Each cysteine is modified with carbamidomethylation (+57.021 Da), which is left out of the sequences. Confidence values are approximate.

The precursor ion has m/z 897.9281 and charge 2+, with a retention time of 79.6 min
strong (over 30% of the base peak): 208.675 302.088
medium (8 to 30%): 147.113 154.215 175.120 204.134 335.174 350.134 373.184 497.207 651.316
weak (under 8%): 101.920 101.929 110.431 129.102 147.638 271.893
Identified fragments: 147.11 (y1) | 204.13 (y2) | 335.17 (y3) | 651.32 (y6) | 373.18 (b3) | 129.10 (y1-H2O)
Shortlist:
1) RTDYYANFLTTNMGK (0.90)
Mods: none | Molecular formula: C79H119N21O25S | Share of listed intensity explained: 24% | Backbone bonds with an ion: 5 of 14 | Observed mass: 1793.842 Da

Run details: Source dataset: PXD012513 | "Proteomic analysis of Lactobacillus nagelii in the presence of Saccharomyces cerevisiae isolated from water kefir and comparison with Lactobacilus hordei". The digestion used trypsin. Tandem mass spectra were obtained on Q Exactive HF by means of HCD fragmentation.